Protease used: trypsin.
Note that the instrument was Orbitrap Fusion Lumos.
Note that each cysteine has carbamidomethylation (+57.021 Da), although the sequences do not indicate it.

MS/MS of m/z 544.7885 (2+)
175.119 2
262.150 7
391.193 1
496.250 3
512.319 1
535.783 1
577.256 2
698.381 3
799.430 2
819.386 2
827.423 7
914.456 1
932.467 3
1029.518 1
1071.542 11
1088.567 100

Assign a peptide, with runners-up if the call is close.
1. RLLEGEESR, 99%

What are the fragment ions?
y1+	175.119
y2+	262.150
y3+	391.193
b4+	512.319
parent-H2O++	535.783
y5+	577.256
b6+	698.381
a7+	799.430
y7+	819.386
b7+	827.423
b8+	914.456
y8+	932.467
parent+	1088.567

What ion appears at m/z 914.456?
The annotation at m/z 914.456 is b8+, which stands for the first 8 residues (RLLEGEES), charge 1+.

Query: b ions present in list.
b4, b6, b7 and b8.

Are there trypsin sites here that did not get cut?
The peptide has 1, after R1.